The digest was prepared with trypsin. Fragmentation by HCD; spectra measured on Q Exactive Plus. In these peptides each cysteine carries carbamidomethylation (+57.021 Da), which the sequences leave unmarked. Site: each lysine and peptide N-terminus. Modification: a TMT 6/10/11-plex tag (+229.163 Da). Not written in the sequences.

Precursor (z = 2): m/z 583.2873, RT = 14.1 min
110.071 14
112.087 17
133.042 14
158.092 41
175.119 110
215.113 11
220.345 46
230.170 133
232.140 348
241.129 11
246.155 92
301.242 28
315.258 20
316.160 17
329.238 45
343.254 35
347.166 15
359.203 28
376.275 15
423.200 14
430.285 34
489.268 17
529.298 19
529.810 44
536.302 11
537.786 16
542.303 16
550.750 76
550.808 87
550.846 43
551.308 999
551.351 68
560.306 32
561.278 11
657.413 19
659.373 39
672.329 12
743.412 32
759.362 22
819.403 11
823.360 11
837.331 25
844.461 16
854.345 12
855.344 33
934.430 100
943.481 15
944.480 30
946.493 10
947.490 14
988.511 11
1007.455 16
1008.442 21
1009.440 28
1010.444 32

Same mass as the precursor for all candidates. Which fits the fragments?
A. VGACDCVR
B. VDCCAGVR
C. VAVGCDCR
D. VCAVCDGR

Best fit: D
The b and y ions that match come to 3 for A, 3 for B, 3 for C and 10 for D.

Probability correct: 0.99
Fragment ions: 112.087: Imm-R-NH3 | 133.042: Imm-C(cam) | 158.092: y1-NH3 | 175.119: y1 | 215.113: y2-NH3 | 230.170: cleaved tag | 232.140: y2 | 301.242: a1 | 329.238: b1 | 347.166: y3 | 489.268: b2 | 560.306: b3 | 659.373: b4 | 819.403: b5 | 837.331: y7 | 934.430: b6